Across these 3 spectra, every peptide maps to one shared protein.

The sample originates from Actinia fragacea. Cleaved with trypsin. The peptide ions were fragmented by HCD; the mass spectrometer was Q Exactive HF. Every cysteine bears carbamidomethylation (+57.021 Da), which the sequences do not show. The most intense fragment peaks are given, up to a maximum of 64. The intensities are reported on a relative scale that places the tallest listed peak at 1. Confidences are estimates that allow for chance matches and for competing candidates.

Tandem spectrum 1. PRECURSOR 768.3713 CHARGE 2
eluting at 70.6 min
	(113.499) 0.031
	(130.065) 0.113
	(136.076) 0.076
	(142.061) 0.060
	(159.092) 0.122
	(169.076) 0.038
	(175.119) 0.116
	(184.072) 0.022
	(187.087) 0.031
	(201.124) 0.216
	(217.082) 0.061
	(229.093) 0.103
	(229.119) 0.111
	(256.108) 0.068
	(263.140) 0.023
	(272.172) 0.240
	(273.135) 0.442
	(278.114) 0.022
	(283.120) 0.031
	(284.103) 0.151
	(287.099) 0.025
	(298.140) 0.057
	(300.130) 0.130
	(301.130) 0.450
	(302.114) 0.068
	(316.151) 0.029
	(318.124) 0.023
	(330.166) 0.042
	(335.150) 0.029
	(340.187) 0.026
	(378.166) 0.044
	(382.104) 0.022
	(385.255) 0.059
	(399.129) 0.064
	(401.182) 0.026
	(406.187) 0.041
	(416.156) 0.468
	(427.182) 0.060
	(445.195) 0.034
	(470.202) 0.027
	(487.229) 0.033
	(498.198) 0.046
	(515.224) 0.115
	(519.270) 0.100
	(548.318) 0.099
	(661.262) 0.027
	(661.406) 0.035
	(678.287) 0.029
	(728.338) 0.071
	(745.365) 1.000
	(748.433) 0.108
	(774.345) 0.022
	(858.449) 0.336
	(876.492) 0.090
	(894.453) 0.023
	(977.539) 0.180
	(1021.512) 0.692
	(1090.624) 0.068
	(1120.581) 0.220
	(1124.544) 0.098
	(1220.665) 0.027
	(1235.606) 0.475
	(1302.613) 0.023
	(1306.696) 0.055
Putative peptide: NWDVYLPELACR
How sure: 0.99
Runners-up: -
Fragment annotation: 745.365 = y(6) | 1021.512 = y(8) | 1235.606 = y(10) | 416.156 = b(3) | 301.130 = b(2) | 273.135 = a(2) | 858.449 = y(7) | 1120.581 = y(9) | 284.103 = b(2)-NH3 | 159.092 = imm. W | 175.119 = y(1) | 515.224 = b(4) | 519.270 = y(4) | 136.076 = imm. Y | 728.338 = y(6)-NH3 | 302.114 = int. WD | 399.129 = b(3)-NH3 | 498.198 = b(4)-NH3 | 378.166 = int. DVY | 406.187 = y(3) | 487.229 = a(4) | 283.120 = b(2)-H2O | 335.150 = y(2) | 678.287 = b(5) | 661.262 = b(5)-NH3 | 401.182 = int. WDV | 340.187 = int. LPE | 318.124 = y(2)-NH3 | 263.140 = int. VY | 774.345 = b(6)-NH3

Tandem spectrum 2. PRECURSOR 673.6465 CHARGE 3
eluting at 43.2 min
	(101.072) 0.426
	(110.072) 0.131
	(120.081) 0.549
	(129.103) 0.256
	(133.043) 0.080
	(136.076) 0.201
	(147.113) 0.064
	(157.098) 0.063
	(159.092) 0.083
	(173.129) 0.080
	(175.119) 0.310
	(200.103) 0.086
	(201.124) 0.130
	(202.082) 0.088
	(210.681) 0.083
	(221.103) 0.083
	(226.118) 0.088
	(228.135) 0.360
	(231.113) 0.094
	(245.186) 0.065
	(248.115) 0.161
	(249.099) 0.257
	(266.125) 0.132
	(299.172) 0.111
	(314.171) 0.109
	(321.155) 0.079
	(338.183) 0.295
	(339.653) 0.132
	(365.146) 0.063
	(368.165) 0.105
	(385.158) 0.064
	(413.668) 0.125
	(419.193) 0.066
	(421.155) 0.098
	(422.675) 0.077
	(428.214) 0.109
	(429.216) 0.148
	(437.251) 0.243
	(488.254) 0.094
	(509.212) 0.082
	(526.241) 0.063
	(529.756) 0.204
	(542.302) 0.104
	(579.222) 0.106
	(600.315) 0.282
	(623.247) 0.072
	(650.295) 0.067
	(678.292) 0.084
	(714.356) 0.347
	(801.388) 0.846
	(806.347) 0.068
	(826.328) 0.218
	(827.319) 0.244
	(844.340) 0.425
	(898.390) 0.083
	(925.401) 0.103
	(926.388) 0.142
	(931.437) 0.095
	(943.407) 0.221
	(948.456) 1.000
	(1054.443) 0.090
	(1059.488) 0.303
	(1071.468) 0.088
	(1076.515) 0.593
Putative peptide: QHPYCTGVQFSNYVYR
How sure: 0.99
Runners-up: -
Fragment annotation: 948.456 = y(7) | 801.388 = y(6) | 1076.515 = y(8) | 120.081 = imm. F | 101.072 = a(1) | 844.340 = b(7) | 228.135 = int. VQ | 714.356 = y(5) | 175.119 = y(1) | 1059.488 = y(8)-NH3 | 338.183 = y(2) | 600.315 = y(4) | 249.099 = b(2)-NH3 | 129.103 = int. GV-CO | 827.319 = b(7)-NH3 | 437.251 = y(3) | 943.407 = b(8) | 826.328 = b(7)-H2O | 529.756 = y(8)-H2O++ | 136.076 = imm. Y | 248.115 = b(2)-H2O | 926.388 = b(8)-NH3 | 266.125 = b(2) | 110.072 = imm. H | 413.668 = b(7)-H2O++ | 579.222 = int. PYCTG | 925.401 = b(8)-H2O | 421.155 = int. PYC | 931.437 = y(7)-NH3 | 1054.443 = b(9)-NH3 | 1071.468 = b(9) | 202.082 = int. SN | 678.292 = int. PYCTGV | 509.212 = b(4)-NH3 | 133.043 = imm. C(cam) | 321.155 = y(2)-NH3 | 422.675 = b(7)++ | 385.158 = b(6)-H2O++ | 526.241 = b(4) | 157.098 = int. GV | 365.146 = int. SNY

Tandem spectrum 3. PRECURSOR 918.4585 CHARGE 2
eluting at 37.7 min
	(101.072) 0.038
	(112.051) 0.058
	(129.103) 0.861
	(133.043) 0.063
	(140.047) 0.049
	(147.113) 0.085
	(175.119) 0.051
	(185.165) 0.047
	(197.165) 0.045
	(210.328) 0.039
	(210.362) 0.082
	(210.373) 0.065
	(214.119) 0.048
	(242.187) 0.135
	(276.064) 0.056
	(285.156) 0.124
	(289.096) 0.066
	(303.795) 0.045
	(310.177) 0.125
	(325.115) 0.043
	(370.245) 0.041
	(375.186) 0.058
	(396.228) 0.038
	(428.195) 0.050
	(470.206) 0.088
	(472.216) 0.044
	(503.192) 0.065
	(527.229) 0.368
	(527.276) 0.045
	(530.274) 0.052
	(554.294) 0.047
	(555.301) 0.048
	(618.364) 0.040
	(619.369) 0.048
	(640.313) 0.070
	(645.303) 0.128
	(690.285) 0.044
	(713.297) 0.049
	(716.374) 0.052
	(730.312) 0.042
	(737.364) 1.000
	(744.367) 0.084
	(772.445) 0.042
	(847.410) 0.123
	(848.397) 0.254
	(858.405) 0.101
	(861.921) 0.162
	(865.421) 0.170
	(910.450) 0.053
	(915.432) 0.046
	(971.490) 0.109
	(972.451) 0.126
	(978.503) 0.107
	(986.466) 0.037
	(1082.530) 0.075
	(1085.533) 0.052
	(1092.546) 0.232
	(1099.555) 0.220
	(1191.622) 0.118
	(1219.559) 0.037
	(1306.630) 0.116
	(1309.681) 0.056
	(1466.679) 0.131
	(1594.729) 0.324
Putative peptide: LKGACDVNIQPIGCYK
How sure: 0.90
Runners-up: -
Fragment annotation: 737.364 = y(6) | 129.103 = y(1)-H2O | 527.229 = y(4) | 1594.729 = y(14) | 848.397 = y(7)-NH3 | 1092.546 = y(9) | 1099.555 = b(10) | 865.421 = y(7) | 861.921 = y(15)++ | 242.187 = b(2) | 1466.679 = y(12) | 645.303 = b(6) | 310.177 = y(2) | 1191.622 = y(10) | 1306.630 = y(11) | 971.490 = b(9) | 978.503 = y(8) | 858.405 = b(8) | 470.206 = y(3) | 147.113 = y(1) | 744.367 = b(7) | 1082.530 = b(10)-NH3 | 640.313 = y(5) | 289.096 = int. GAC | 133.043 = imm. C(cam) | 1309.681 = b(12) | 276.064 = int. CD | 530.274 = b(5) | 716.374 = a(7) | 428.195 = int. PIGC | 214.119 = int. VN | 370.245 = b(4) | 101.072 = imm. Q

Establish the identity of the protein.
Uncharacterized protein LOC116288607 (LOC116288607, A0A6P8HF99, Actinia tenebrosa).

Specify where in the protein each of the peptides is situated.
NWDVYLPELACR (204-215), QHPYCTGVQFSNYVYR (265-280), LKGACDVNIQPIGCYK (281-296).

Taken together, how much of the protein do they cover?
The peptides cover 44 of the 431 residues, i.e. 10%.